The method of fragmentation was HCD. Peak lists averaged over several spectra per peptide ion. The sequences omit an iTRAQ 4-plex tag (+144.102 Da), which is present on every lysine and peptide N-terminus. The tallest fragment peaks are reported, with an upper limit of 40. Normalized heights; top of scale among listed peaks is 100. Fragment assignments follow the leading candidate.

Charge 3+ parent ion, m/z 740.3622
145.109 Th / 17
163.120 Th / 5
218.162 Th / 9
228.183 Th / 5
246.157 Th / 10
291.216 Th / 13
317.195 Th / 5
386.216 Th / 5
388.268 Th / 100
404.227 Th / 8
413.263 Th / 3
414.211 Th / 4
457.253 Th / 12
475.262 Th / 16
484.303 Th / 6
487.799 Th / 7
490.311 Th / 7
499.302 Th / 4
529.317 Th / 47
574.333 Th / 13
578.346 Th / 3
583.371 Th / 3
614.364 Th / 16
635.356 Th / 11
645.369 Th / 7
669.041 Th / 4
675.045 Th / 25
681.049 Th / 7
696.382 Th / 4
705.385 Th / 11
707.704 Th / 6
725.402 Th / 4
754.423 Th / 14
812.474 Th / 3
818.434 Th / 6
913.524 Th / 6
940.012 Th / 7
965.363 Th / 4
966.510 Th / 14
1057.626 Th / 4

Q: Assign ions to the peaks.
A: 291.22 (y1) | 388.27 (y2) | 614.36 (y4) | 246.16 (b1) | 317.20 (b2) | 404.23 (b3) | 475.26 (b4) | 574.33 (b5) | 645.37 (b6) | 487.80 (b8^2) | 499.30 (y3-H2O) | 754.42 (y6-H3PO4) | 966.51 (y8-H3PO4) | 386.22 (b3-H2O) | 457.25 (b4-H2O) | 1057.63 (b9-H3PO4) | 529.32 (b9-H3PO4^2) | 635.36 (b11-H3PO4^2) | 218.16 (a1) | 707.70 (precursor-H3PO4^3) | 145.11 (intact tag)

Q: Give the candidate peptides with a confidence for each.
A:
* TASAVAGKT[Phospho]PDAS[Phospho]PEPK [99%]